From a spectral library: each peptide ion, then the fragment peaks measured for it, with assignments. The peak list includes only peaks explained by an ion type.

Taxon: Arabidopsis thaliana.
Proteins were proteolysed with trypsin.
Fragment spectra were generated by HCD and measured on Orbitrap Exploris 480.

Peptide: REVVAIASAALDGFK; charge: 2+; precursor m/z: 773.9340
120.08	36	imm(F)
129.10	37	y1-H2O
130.09	21	y1-NH3
147.11	55	y1
294.18	20	y2
351.20	79	y3
370.23	10	b7++
404.74	18	b8-H2O++
413.74	7	b8++
440.26	38	b9-H2O++
449.26	11	b9++
466.23	29	y4
484.78	18	b10++
555.33	11	b5
579.32	17	y5
640.42	7	a6
650.35	11	y6
668.41	22	b6
721.39	8	y7
739.45	20	b7
764.93	26	parent-H2O++
765.43	36	parent-NH3++
808.42	7	y8
826.48	13	b8
869.52	6	a9
879.46	13	y9
897.52	23	b9
940.56	14	a10
968.56	55	b10
1053.64	17	a11
1063.59	8	y11
1081.64	25	b11
1179.64	7	b12-NH3
1196.67	100	b12
1253.69	50	b13
1372.76	18	y14-H2O
1400.76	27	b14
Confidence: 0.99

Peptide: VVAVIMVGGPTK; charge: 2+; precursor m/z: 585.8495
129.10	12	y1-H2O
130.09	5	y1-NH3
143.12	14	VA-CO internal
147.11	9	y1
171.11	13	VA internal
171.15	99	a2
199.14	72	b2
213.16	4	VI internal
217.14	3	IM-CO internal
245.13	3	IM internal
270.18	56	b3
284.20	10	AVI internal
341.26	11	a4
345.21	13	y3
369.25	9	b4
383.27	3	VAVI internal
402.24	20	y4
415.24	6	AVIM internal
459.26	42	y5
482.34	3	b5
558.33	29	y6
689.37	50	y7
802.45	72	y8
901.52	25	y9
972.56	100	y10
1071.63	8	y11
Confidence: 0.99

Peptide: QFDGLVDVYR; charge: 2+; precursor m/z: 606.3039
120.08	21	imm(F)
136.08	6	imm(Y)
158.09	4	y1-NH3
175.12	23	y1
248.14	33	a2
258.12	15	b2-H2O
259.11	32	b2-NH3
276.14	5	b2
286.14	6	DGL internal
320.12	5	FDG internal
321.16	12	y2-NH3
338.18	16	y2
373.15	14	b3-H2O
374.13	24	b3-NH3
385.21	4	DGLV internal
430.17	8	b4-H2O
431.16	42	b4-NH3
437.25	54	y3
535.25	4	y4-NH3
543.26	7	b5-H2O
544.24	6	b5-NH3
552.28	70	y4
597.30	70	parent-H2O++
651.35	100	y5
757.35	14	b7-H2O
764.43	19	y6
821.45	65	y7
919.46	4	y8-NH3
936.48	97	y8
1083.55	19	y9
Confidence: 0.99

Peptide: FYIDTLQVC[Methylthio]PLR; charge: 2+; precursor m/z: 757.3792
120.08	76	imm(F)
136.08	58	imm(Y)
175.12	14	y1
217.08	5	DT internal
249.16	14	YI-CO internal
277.16	5	YI internal
283.15	100	a2
311.14	59	b2
312.16	6	IDT-H2O internal
330.17	7	IDT internal
368.23	7	y3-NH3
385.26	19	y3
534.25	30	y4
539.25	7	b4
633.32	25	y5
744.36	7	y6-NH3
761.38	58	y6
874.47	34	y7
975.52	38	y8
1073.52	6	y9-NH3
1090.54	96	y9
1203.63	73	y10
1366.69	6	y11
Confidence: 0.99

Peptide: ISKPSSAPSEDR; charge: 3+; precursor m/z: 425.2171
157.10	9	PS-CO internal
173.13	10	a2
175.12	33	y1
185.09	9	PS internal
198.12	5	SK-H2O internal
201.12	18	b2
216.14	15	SK internal
254.11	6	PSS-H2O internal
272.13	8	PSS internal
290.15	19	y2
302.14	72	y5++
343.16	16	PSSA internal
419.19	16	y3
464.21	5	y9-H2O++
473.22	15	y9++
506.22	77	y4
537.27	5	y10++
582.33	9	b6-H2O
585.27	12	y5-H2O
600.34	5	b6
603.27	100	y5
653.36	5	b7-H2O
671.37	7	b7
674.31	7	y6
761.35	9	y7
848.38	11	y8
927.42	5	y9-H2O
945.43	39	y9
Confidence: 0.99